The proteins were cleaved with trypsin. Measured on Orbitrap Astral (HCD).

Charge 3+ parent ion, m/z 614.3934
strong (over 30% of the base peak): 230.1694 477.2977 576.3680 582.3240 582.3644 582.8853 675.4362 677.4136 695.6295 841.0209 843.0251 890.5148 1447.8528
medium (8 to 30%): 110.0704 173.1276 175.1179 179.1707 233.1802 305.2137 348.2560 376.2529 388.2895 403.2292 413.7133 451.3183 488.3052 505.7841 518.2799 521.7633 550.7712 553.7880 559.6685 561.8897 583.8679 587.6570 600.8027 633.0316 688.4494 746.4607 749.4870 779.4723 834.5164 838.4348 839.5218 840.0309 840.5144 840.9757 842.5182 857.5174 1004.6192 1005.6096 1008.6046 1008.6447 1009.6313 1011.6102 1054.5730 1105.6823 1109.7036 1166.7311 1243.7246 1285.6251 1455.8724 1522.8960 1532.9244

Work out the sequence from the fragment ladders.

The 3+ precursor at m/z 614.3934 corresponds to a neutral mass of 1840.158 Da.

y ladder as read from the C-terminus, with water plus a proton (19.018) as the base:
y1 451.3183: +432.3005 = K(+304.21)
y3 677.4136: +226.0953 = a gap consistent with E + P
y4 1109.7036: +432.2900 = K(+304.21)
y5 1166.7311: +57.0275 = G
Remainder from the last y ion to MH+: 674.43 = a stretch that the mass alone does not identify

From the N-terminus, the b series, with one proton (1.007) as its origin:
b1 376.2529: +375.2456 = A with the terminal +304.21
b2 477.2977: +101.0448 = T
b3 576.3680: +99.0703 = V
b4 675.4362: +99.0682 = V

These steps get as far as [+304.2071]-ATVVGK[+304.2071][226.0953]K[+304.2071], leaving the gaps open.

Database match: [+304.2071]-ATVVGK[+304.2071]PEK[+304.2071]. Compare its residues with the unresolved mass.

226.0953 = PE (calculated 226.095)
Peptide mass: 1840.160 Da (calculated).

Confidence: 99%
Fragment matches: 305.2137 is whole tag, 348.2560 is a1, 376.2529 is b1, 451.3183 is y1, 477.2977 is b2, 576.3680 is b3, 582.8853 is b6²⁺, 583.8679 is y5²⁺, 675.4362 is b4, 677.4136 is y3, 1109.7036 is y4, 1166.7311 is y5